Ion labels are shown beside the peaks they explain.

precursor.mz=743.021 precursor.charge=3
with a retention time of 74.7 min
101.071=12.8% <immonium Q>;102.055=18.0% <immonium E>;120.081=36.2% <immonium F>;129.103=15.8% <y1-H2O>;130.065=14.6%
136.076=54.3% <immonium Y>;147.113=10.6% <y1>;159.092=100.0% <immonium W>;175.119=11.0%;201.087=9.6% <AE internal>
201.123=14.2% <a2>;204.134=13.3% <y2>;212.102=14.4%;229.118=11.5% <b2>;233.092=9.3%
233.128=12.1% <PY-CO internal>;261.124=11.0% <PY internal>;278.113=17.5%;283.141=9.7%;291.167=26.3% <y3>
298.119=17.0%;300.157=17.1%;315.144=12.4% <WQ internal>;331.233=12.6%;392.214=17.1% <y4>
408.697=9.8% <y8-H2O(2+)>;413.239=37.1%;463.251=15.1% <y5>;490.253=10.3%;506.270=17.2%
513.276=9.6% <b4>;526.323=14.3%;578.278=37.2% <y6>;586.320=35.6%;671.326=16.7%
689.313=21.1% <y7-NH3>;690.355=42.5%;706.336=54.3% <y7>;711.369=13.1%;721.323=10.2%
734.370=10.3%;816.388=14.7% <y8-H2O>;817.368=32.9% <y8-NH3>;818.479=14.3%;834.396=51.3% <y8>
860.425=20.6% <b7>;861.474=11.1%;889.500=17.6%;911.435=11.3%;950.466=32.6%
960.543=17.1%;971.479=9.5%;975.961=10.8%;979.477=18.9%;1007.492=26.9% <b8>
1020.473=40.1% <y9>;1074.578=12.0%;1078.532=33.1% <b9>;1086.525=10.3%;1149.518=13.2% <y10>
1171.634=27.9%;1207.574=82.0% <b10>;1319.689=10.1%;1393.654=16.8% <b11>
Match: VEQRPYSFAEWQQDATSGK [99%]
Calculated mass: 2226.0342 Da
Intensity explained: 62%
Bond coverage: 14 of 18
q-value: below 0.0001
Observed mass: 2226.041 Da
Order not fixed by the main ion series: V1-E2, Q3-R4, P5-S7

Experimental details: Cleavage enzyme: trypsin. For these measurements the instrument was Orbitrap Exploris 480 and fragmentation was done by HCD.